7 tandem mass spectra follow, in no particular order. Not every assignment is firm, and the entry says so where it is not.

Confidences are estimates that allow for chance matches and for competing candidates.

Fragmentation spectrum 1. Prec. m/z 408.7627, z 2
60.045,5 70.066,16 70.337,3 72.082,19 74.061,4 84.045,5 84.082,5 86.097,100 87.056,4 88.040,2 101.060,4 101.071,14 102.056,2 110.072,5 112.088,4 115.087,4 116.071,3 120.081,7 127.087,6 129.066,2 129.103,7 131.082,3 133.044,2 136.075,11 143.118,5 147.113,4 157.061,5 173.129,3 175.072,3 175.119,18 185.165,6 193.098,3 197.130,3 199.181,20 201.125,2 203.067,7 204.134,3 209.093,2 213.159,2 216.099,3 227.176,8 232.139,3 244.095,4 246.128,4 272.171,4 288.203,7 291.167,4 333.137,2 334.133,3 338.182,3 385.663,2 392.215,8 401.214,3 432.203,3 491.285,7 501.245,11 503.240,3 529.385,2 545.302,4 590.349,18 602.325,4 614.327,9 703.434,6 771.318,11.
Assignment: ILVVTSGK, 0.98
Calculated mass: 815.5117 Da
Bond coverage: 7 of 7
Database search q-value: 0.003
Observed mass: 815.511 Da
Fragment matches:
60.045,5 [immonium S] 70.066,16 [?] 70.337,3 [?] 72.082,19 [immonium V] 74.061,4 [immonium T] 84.045,5 [?] 84.082,5 [immonium K-17] 86.097,100 [immonium L/I] 87.056,4 [?] 88.040,2 [?] 101.060,4 [?] 101.071,14 [?] 102.056,2 [?] 110.072,5 [?] 112.088,4 [?] 115.087,4 [?] 116.071,3 [?] 120.081,7 [?] 127.087,6 [?] 129.066,2 [?] 129.103,7 [y1-18] 131.082,3 [?] 133.044,2 [?] 136.075,11 [?] 143.118,5 [?] 147.113,4 [y1] 157.061,5 [?] 173.129,3 [int VT-28] 175.072,3 [?] 175.119,18 [?] 185.165,6 [int LV-28] 193.098,3 [?] 197.130,3 [?] 199.181,20 [a2] 201.125,2 [int VT] 203.067,7 [?] 204.134,3 [y2] 209.093,2 [?] 213.159,2 [int LV] 216.099,3 [?] 227.176,8 [b2] 232.139,3 [?] 244.095,4 [?] 246.128,4 [?] 272.171,4 [?] 288.203,7 [?] 291.167,4 [y3] 333.137,2 [?] 334.133,3 [?] 338.182,3 [?] 385.663,2 [?] 392.215,8 [y4] 401.214,3 [?] 432.203,3 [?] 491.285,7 [y5] 501.245,11 [?] 503.240,3 [?] 529.385,2 [?] 545.302,4 [?] 590.349,18 [y6] 602.325,4 [?] 614.327,9 [?] 703.434,6 [y7] 771.318,11 [?].

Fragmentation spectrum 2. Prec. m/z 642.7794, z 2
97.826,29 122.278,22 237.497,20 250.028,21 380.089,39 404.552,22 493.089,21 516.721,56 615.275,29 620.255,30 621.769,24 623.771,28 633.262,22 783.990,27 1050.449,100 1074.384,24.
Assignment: AYIDMGDSEGAR, 0.40; or anything else, 0.60
Observed mass: 1283.544 Da
Fragment matches:
97.826,29 [?] 122.278,22 [?] 237.497,20 [?] 250.028,21 [?] 380.089,39 [?] 404.552,22 [?] 493.089,21 [?] 516.721,56 [y10-18^2] 615.275,29 [?] 620.255,30 [?] 621.769,24 [?] 623.771,28 [?] 633.262,22 [b6-18] 783.990,27 [?] 1050.449,100 [y10] 1074.384,24 [?].

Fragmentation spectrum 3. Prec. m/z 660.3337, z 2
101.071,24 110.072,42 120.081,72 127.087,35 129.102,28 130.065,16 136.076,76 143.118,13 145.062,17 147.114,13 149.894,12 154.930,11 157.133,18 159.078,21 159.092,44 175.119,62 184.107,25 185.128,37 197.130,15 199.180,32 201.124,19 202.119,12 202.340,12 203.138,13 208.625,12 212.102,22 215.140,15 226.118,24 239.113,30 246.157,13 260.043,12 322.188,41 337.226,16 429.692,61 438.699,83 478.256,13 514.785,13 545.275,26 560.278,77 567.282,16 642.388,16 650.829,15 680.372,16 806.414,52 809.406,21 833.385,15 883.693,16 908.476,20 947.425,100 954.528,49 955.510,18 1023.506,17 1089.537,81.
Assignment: unidentified
Observed mass: 1318.653 Da

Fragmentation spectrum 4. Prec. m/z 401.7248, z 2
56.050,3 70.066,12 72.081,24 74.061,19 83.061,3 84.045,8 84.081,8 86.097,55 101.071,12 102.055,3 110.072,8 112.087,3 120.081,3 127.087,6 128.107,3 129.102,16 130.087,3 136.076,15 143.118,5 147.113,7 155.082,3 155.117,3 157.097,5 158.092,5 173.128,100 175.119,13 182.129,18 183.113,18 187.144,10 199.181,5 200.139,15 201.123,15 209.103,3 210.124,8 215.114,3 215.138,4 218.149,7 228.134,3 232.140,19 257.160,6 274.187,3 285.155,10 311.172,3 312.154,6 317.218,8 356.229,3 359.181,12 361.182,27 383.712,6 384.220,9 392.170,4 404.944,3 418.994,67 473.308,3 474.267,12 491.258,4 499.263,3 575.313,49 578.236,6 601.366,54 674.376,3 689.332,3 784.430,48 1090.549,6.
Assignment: QVTLEGR, 0.95
Calculated mass: 801.4345 Da
Bond coverage: 6 of 6
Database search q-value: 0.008
Observed mass: 801.435 Da
Fragment matches:
56.050,3 [?] 70.066,12 [?] 72.081,24 [immonium V] 74.061,19 [immonium T] 83.061,3 [?] 84.045,8 [immonium E-18] 84.081,8 [?] 86.097,55 [immonium L/I] 101.071,12 [a1] 102.055,3 [immonium E] 110.072,8 [?] 112.087,3 [immonium R-17] 120.081,3 [?] 127.087,6 [?] 128.107,3 [?] 129.102,16 [?] 130.087,3 [?] 136.076,15 [?] 143.118,5 [?] 147.113,7 [?] 155.082,3 [?] 155.117,3 [?] 157.097,5 [?] 158.092,5 [y1-17] 173.128,100 [?] 175.119,13 [y1] 182.129,18 [?] 183.113,18 [?] 187.144,10 [?] 199.181,5 [?] 200.139,15 [a2] 201.123,15 [?] 209.103,3 [?] 210.124,8 [b2-18] 215.114,3 [y2-17] 215.138,4 [?] 218.149,7 [?] 228.134,3 [b2] 232.140,19 [y2] 257.160,6 [?] 274.187,3 [?] 285.155,10 [?] 311.172,3 [b3-18] 312.154,6 [b3-17] 317.218,8 [?] 356.229,3 [?] 359.181,12 [?] 361.182,27 [y3] 383.712,6 [?] 384.220,9 [?] 392.170,4 [?] 404.944,3 [?] 418.994,67 [?] 473.308,3 [?] 474.267,12 [y4] 491.258,4 [?] 499.263,3 [?] 575.313,49 [y5] 578.236,6 [?] 601.366,54 [?] 674.376,3 [y6] 689.332,3 [?] 784.430,48 [?] 1090.549,6 [?].

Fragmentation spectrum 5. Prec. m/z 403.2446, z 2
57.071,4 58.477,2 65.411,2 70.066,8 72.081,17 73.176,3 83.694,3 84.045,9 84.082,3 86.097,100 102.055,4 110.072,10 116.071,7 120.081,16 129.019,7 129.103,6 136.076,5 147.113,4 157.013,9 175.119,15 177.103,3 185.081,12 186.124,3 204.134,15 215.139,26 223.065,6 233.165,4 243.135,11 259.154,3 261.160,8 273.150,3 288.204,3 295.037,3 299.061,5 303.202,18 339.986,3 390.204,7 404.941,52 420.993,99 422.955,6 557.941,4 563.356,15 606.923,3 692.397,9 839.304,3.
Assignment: LEFLVGK, 0.90
Calculated mass: 804.4745 Da
Bond coverage: 6 of 6
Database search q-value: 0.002
Observed mass: 804.475 Da
Fragment matches:
57.071,4 [?] 58.477,2 [?] 65.411,2 [?] 70.066,8 [?] 72.081,17 [immonium V] 73.176,3 [?] 83.694,3 [?] 84.045,9 [immonium E-18] 84.082,3 [immonium K-17] 86.097,100 [immonium L/I] 102.055,4 [immonium E] 110.072,10 [?] 116.071,7 [?] 120.081,16 [immonium F] 129.019,7 [?] 129.103,6 [y1-18] 136.076,5 [?] 147.113,4 [y1] 157.013,9 [?] 175.119,15 [?] 177.103,3 [?] 185.081,12 [?] 186.124,3 [y2-18] 204.134,15 [y2] 215.139,26 [a2] 223.065,6 [?] 233.165,4 [int FL-28] 243.135,11 [b2] 259.154,3 [?] 261.160,8 [int FL] 273.150,3 [?] 288.204,3 [?] 295.037,3 [?] 299.061,5 [?] 303.202,18 [y3] 339.986,3 [?] 390.204,7 [b3] 404.941,52 [?] 420.993,99 [?] 422.955,6 [?] 557.941,4 [?] 563.356,15 [y5] 606.923,3 [?] 692.397,9 [y6] 839.304,3 [?].

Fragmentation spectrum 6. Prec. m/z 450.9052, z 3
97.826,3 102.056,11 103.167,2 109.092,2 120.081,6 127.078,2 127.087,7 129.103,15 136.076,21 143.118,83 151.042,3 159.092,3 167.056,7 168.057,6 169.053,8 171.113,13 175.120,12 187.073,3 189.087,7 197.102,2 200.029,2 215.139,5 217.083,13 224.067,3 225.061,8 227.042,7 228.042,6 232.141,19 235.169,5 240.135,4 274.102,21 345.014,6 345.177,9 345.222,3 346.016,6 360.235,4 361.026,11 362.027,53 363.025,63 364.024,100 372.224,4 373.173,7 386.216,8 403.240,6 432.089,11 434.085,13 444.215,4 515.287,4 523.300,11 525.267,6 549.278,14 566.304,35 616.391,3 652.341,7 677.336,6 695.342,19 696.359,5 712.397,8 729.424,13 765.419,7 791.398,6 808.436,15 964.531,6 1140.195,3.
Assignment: not identified
Observed mass: 1349.694 Da

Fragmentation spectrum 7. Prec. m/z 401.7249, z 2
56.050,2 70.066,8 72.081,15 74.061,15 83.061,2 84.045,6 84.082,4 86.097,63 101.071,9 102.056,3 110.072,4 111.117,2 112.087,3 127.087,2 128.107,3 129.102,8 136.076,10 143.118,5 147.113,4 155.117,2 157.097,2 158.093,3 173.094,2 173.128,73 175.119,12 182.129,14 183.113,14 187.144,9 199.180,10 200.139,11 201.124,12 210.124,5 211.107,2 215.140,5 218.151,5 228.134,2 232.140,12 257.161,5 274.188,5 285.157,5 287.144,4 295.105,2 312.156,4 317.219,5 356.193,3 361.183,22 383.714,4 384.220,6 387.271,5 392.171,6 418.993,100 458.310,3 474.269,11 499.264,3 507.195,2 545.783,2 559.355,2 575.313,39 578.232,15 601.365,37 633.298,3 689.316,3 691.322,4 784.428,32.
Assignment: QVTLEGR, 0.85; or anything else, 0.15
Calculated mass: 801.4345 Da
Bond coverage: 5 of 6
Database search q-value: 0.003
Observed mass: 801.435 Da
Fragment matches:
56.050,2 [?] 70.066,8 [?] 72.081,15 [immonium V] 74.061,15 [immonium T] 83.061,2 [?] 84.045,6 [immonium E-18] 84.082,4 [?] 86.097,63 [immonium L/I] 101.071,9 [a1] 102.056,3 [immonium E] 110.072,4 [?] 111.117,2 [?] 112.087,3 [immonium R-17] 127.087,2 [?] 128.107,3 [?] 129.102,8 [?] 136.076,10 [?] 143.118,5 [?] 147.113,4 [?] 155.117,2 [?] 157.097,2 [?] 158.093,3 [y1-17] 173.094,2 [?] 173.128,73 [?] 175.119,12 [y1] 182.129,14 [?] 183.113,14 [?] 187.144,9 [?] 199.180,10 [?] 200.139,11 [a2] 201.124,12 [?] 210.124,5 [b2-18] 211.107,2 [b2-17] 215.140,5 [?] 218.151,5 [?] 228.134,2 [b2] 232.140,12 [y2] 257.161,5 [?] 274.188,5 [?] 285.157,5 [?] 287.144,4 [?] 295.105,2 [?] 312.156,4 [b3-17] 317.219,5 [?] 356.193,3 [?] 361.183,22 [y3] 383.714,4 [?] 384.220,6 [?] 387.271,5 [?] 392.171,6 [?] 418.993,100 [?] 458.310,3 [?] 474.269,11 [y4] 499.264,3 [?] 507.195,2 [?] 545.783,2 [?] 559.355,2 [?] 575.313,39 [y5] 578.232,15 [?] 601.365,37 [?] 633.298,3 [?] 689.316,3 [?] 691.322,4 [?] 784.428,32 [?].

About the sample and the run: Organism: Pseudomonas aeruginosa BWHPSA046. Enzymatic digestion was performed using trypsin. Measurements were performed with Q Exactive Plus as the instrument. Where isotope peaks gave a fragment's charge, it was converted to its singly charged m/z.